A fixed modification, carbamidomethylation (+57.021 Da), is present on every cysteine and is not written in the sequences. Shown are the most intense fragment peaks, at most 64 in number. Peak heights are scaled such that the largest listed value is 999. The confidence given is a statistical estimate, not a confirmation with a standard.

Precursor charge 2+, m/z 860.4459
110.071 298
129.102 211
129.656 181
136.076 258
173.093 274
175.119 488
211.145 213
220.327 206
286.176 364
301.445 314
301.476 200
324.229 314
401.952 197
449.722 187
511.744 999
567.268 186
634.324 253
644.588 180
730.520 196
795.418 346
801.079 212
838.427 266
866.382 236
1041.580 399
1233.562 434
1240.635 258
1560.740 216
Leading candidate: TALALLDRPCEYAAR
Estimated confidence: highly likely, 90%
Lower-ranked matches: nothing close
Molecular formula: C74H122N22O23S
Precursor mass error: -0.1 ppm
Explained intensity: 42%
Bond coverage: 6 of 14
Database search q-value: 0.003
Measured neutral mass: 1718.877 Da
Labelled peaks: 136.076 immonium Y; 173.093 b2; 175.119 y1; 286.176 b3; 511.744 y8^2+; 866.382 y7; 1233.562 y10-NH3; 1240.635 b11

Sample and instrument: In terms of species, the sample is from Sus scrofa domesticus. Digestion of the proteins employed trypsin. Mass spectrometer Q Exactive HF, fragmentation HCD.